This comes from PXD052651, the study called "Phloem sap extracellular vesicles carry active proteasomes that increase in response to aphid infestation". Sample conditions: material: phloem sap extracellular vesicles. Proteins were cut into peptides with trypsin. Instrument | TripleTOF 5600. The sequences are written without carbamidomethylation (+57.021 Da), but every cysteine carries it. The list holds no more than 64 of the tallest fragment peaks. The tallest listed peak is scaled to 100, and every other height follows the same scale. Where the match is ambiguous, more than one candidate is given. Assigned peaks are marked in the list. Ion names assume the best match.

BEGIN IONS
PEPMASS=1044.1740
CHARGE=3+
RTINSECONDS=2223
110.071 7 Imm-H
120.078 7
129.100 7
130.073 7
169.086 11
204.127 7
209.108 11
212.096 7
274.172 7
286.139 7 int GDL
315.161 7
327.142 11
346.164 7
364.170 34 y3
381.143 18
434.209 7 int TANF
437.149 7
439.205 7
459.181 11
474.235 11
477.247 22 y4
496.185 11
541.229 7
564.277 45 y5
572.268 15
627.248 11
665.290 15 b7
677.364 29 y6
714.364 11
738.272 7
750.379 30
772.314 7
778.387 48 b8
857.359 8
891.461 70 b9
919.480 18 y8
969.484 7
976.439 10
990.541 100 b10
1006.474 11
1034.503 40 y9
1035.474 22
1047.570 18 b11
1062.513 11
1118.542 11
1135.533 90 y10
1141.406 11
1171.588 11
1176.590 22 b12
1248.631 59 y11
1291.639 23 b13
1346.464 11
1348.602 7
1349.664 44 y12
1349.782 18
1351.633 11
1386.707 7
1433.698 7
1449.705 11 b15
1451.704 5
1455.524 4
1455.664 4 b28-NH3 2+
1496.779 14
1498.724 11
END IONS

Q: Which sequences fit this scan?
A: HAGDLGNIIVGEDGTANFTITDNQISLCGK [firm]

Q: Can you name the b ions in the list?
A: b7, b8, b9, b10, b11, b12, b13 and b15.

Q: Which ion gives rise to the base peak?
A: The peak at m/z 990.541 is assigned to b10, which represents the first 10 residues (HAGDLGNIIV), charge 1+.

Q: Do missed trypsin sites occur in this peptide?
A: None were missed.

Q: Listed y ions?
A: y3, y4, y5, y6, y8, y9, y10, y11 and y12.